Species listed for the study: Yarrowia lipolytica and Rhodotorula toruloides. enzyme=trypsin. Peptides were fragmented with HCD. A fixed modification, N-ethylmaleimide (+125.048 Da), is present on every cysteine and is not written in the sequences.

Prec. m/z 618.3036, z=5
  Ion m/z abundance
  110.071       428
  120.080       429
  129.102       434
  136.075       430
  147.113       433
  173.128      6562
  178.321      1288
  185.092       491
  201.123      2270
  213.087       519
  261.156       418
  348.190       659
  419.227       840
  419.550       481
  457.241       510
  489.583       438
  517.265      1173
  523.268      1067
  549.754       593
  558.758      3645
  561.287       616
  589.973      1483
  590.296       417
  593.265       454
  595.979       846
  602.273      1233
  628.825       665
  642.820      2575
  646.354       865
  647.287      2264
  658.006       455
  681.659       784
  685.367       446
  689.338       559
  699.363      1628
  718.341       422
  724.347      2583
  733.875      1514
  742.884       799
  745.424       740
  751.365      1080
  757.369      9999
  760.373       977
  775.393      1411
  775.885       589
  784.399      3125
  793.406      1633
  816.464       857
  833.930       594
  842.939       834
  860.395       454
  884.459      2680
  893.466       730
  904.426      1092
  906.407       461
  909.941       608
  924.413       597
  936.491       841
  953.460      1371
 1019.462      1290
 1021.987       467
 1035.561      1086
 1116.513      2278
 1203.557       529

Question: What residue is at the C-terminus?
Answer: K, that is, lysine.

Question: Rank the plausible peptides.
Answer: {"LRTNHFGHTGYISTVTVSPDGSLCASGGK": "99%"}

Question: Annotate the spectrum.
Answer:
| m/z | ion |
|---|---|
| 147.113 | y1 |
| 261.156 | y3 |
| 348.190 | y4 |
| 419.227 | y5 |
| 647.287 | y6 |
| 760.373 | y7 |
| 904.426 | y9 |
| 1019.462 | y10 |
| 1116.513 | y11 |
| 558.758 | y11++ |
| 1203.557 | y12 |
| 602.273 | y12++ |
| 561.287 | b10++ |
| 642.820 | b11++ |
| 699.363 | b12++ |
| 742.884 | b13++ |
| 793.406 | b14++ |
| 842.939 | b15++ |
| 893.466 | b16++ |
| 595.979 | b16+++ |
| 658.006 | b18+++ |
| 129.102 | y1-H2O |
| 549.754 | y11-H2O++ |
| 593.265 | y12-H2O++ |
| 733.875 | b13-H2O++ |
| 784.399 | b14-H2O++ |
| 833.930 | b15-H2O++ |
| 884.459 | b16-H2O++ |
| 173.128 | int(IS-CO) |
| 185.092 | int(SP) |
| 201.123 | int(IS) |
| 213.087 | int(PD) |
| 110.071 | immonium H |
| 120.080 | immonium F |
| 136.075 | immonium Y |